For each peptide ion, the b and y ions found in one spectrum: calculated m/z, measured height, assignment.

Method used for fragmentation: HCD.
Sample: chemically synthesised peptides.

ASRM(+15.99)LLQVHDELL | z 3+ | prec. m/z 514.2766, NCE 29
648.822 100% [b11 2+], 132.102 37% [y1], 584.301 28% [b10 2+], 705.364 26% [b12 2+]
526.787 8% [b9 2+], 691.877 7% [y11 2+], 915.508 7% [b8], 575.297 6% [b5]
245.186 3% [y2], 688.381 3% [b6], 816.440 3% [b7], 288.152 2% [b5 2+]
344.694 2% [b6 2+], 458.258 2% [b8 2+], 626.314 2% [y5], 853.441 2% [y7]
408.723 1% [b7 2+], 462.213 1% [b4]

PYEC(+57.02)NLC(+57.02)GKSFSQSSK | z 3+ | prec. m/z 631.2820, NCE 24
816.361 100% [y14 2+], 897.893 60% [y15 2+], 261.123 29% [b2], 751.840 29% [y13 2+]
770.368 20% [y7], 558.261 10% [y10 2+], 147.113 9% [y1], 390.166 9% [b3]
671.825 9% [y12 2+], 777.324 8% [b6], 664.240 7% [b5], 683.336 7% [y6]
536.267 6% [y5], 614.803 6% [y11 2+], 955.484 6% [y9], 1115.515 6% [y10]
321.177 4% [y3], 478.246 4% [y9 2+], 550.197 4% [b4], 605.255 4% [b10 2+]
234.145 2% [y2], 786.334 2% [b13 2+], 829.851 2% [b14 2+], 937.354 2% [b7]
449.735 1% [y8 2+]

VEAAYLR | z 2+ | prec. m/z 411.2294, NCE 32
593.341 100% [y5], 722.383 44% [y6], 229.118 26% [b2], 175.119 19% [y1]
522.303 18% [y4], 451.266 11% [y3], 288.203 7% [y2], 300.155 3% [b3]

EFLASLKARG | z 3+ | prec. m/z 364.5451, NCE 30
351.716 100% [y7 2+], 316.198 65% [y6 2+], 431.272 60% [y4], 408.259 43% [y8 2+]
631.389 42% [y6], 544.357 31% [y5], 303.178 27% [y3], 702.426 19% [y7]
272.682 18% [y5 2+], 216.140 6% [y4 2+], 481.793 5% [y9 2+]

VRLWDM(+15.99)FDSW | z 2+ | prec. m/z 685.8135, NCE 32
205.097 100% [y1], 292.129 85% [y2], 1079.498 79% [b8], 670.367 76% [b5]
817.403 56% [b6], 1166.530 37% [b9], 555.340 34% [b4], 964.471 21% [b7]
256.177 20% [b2], 409.205 14% [b6 2+], 369.261 10% [b3], 335.687 3% [b5 2+]
407.156 3% [y3], 540.253 3% [b8 2+], 583.769 3% [b9 2+]

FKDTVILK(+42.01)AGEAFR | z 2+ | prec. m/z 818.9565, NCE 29
1046.599 100% [y9], 933.515 73% [y8], 1361.742 68% [y12], 820.431 54% [y7]
650.326 39% [y6], 579.289 27% [y5], 1145.668 26% [y10], 1246.715 26% [y11]
276.171 23% [b2], 591.314 22% [b5], 745.422 19% [y13 2+], 704.398 18% [b6]
391.198 17% [b3], 393.224 14% [y3], 817.482 13% [b7], 987.587 9% [b8]
492.245 8% [b4], 175.119 5% [y1], 1058.625 5% [b9], 322.187 4% [y2]